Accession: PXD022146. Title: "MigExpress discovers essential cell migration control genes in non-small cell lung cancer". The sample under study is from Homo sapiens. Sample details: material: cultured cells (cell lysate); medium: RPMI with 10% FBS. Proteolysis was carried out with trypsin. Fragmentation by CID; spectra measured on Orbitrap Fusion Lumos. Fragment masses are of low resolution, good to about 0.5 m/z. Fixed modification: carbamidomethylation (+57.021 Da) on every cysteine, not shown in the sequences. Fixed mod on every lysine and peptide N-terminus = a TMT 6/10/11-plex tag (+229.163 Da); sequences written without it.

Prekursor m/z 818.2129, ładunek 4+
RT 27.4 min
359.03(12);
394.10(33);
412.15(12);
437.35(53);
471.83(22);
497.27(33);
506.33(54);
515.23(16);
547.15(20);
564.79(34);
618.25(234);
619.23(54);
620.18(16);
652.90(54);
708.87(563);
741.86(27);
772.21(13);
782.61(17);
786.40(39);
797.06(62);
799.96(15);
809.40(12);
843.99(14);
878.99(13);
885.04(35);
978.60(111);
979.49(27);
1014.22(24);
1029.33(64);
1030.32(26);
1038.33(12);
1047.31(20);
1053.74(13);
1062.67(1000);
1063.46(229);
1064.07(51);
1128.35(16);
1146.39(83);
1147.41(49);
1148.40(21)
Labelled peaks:
978.60  y14 2+
652.90  y14 3+
1014.22  y15 2+ +A
1062.67  y16 2+ +P
708.87  y16 3+
741.86  y17 3+ +V
885.04  y22 3+
618.25  b4
1047.31  b9
1146.39  b10 +V
619.23  b4 13C
1147.41  b10 13C
Putative peptide: DMAAPGTSSVPAPTAGNAEKLEIAKR (0.90)
PTMs: only the fixed ones
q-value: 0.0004
Source protein: Probable ATP-dependent RNA helicase DDX46 (DDX46, Q7L014)
Species: Homo sapiens